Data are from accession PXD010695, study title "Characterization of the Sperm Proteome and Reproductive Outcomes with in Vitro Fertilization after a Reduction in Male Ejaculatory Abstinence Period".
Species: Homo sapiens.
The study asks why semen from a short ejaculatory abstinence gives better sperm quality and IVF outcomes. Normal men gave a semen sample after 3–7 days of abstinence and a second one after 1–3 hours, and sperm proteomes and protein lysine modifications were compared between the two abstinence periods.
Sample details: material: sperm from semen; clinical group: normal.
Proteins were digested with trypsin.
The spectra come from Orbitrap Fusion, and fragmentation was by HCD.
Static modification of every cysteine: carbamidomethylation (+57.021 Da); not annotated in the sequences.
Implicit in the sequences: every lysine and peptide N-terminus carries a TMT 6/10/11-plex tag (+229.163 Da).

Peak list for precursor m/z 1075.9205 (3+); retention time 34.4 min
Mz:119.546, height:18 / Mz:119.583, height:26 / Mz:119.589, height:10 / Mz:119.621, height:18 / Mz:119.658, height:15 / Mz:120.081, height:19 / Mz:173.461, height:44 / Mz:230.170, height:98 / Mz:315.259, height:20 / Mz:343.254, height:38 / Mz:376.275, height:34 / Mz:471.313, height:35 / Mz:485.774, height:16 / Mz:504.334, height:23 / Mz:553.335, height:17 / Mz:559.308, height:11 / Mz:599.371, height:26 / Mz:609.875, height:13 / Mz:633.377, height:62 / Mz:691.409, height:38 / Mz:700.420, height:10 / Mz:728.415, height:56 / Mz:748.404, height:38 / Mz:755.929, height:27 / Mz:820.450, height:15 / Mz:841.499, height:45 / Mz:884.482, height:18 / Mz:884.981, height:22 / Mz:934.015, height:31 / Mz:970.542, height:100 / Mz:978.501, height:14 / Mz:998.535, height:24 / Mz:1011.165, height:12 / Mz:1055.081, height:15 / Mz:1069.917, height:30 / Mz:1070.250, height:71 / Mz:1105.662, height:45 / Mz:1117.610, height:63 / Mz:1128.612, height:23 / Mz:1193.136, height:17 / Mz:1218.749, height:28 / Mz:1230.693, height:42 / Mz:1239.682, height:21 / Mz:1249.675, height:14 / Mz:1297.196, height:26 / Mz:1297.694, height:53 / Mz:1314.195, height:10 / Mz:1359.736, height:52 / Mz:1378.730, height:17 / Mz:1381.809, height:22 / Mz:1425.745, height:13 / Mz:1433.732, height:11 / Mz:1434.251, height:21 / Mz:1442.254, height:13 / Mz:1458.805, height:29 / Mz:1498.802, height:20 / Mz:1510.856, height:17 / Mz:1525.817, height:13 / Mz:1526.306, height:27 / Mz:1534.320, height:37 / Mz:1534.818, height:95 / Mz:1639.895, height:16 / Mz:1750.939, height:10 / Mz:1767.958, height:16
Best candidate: LQQELEFLEVQEEYIKDEQK (confidence 99%)
Modifications: only the fixed ones; Elemental formula: C137[13C]12H236N29[15N]3O46; Calculated mass: 3224.7425 Da; Bonds covered: 19 of 19; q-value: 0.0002; Protein match: 26S proteasome regulatory subunit 6B (PSMC4, P43686); Protein positions: 47-66; Organism: Homo sapiens; Measured neutral mass: 3224.740 Da; Order not fixed by the main ion series: none
Ions assigned: 120.081 is immonium F, 230.170 is cleaved tag, 315.259 is a1, 343.254 is b1, 376.275 is y1, 471.313 is b2, 504.334 is y2, 553.335 is y5++, 599.371 is b3, 609.875 is y6++, 633.377 is y3, 691.409 is y7++, 700.420 is a4, 728.415 is b4, 748.404 is y4, 755.929 is y8++, 820.450 is y9++, 841.499 is b5, 884.482 is y10++, 884.981 is y10++ M+1, 934.015 is y11++, 970.542 is b6, 998.535 is y12++, 1055.081 is y13++, 1069.917 is prec-H2O+++, 1070.250 is prec-NH3+++, 1105.662 is y5, 1117.610 is b7, 1128.612 is y14++, 1193.136 is y15++, 1218.749 is y6, 1230.693 is b8, 1239.682 is b16++, 1249.675 is y16++, 1297.196 is b17++, 1297.694 is b17++ M+1, 1314.195 is y17++, 1359.736 is b9, 1381.809 is y7, 1425.745 is b19++, 1433.732 is y19-NH3++, 1442.254 is y19++, 1458.805 is b10, 1510.856 is y8, 1639.895 is y9, 1750.939 is y10-NH3, 1767.958 is y10